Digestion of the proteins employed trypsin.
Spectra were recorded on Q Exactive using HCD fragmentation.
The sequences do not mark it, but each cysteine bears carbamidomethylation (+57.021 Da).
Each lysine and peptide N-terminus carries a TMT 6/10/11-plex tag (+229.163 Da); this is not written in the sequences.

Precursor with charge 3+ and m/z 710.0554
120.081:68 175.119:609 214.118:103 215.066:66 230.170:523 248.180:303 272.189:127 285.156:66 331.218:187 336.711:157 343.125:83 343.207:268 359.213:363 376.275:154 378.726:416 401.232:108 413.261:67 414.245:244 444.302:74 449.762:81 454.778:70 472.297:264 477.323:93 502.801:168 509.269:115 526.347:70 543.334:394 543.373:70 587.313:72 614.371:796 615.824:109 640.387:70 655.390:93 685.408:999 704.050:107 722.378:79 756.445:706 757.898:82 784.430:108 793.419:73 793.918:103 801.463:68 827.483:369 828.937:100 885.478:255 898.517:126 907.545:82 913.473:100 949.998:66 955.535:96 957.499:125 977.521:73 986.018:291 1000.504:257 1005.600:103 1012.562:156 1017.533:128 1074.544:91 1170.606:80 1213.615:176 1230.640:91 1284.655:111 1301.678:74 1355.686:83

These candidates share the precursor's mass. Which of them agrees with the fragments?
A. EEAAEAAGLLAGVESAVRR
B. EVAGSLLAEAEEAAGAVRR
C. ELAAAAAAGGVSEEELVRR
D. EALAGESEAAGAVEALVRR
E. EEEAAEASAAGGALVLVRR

C: ELAAAAAAGGVSEEELVRR.

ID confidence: 99%
Marked peaks:
m/z 685.408: b5
m/z 614.371: b4
m/z 756.445: b6
m/z 175.119: y1
m/z 230.170: tag ion
m/z 543.334: b3
m/z 827.483: b7
m/z 359.213: b1
m/z 472.297: b2
m/z 1000.504: y8-17
m/z 885.478: y18^2
m/z 331.218: y2
m/z 1213.615: y11-17
m/z 336.711: y5^2
m/z 1012.562: b10
m/z 1017.533: y8
m/z 272.189: y4^2
m/z 898.517: b8
m/z 509.269: y8^2
m/z 1284.655: y12-17
m/z 615.824: y11^2
m/z 401.232: y6^2
m/z 784.430: y6-17
m/z 704.050: p-18^3
m/z 793.918: y16^2 M+1
m/z 214.118: int. AAA
m/z 913.473: y7-17
m/z 828.937: y17^2
m/z 955.535: b9
m/z 655.390: y5-17
m/z 1230.640: y11
m/z 1355.686: y13-17
m/z 757.898: y15^2
m/z 722.378: y14^2
m/z 1301.678: y12
m/z 444.302: a2
m/z 977.521: b18^2
m/z 793.419: y16^2
m/z 587.313: y10^2
m/z 543.373: y4
m/z 526.347: y4-17
m/z 801.463: y6
m/z 413.261: y3-17
m/z 285.156: int. AAAA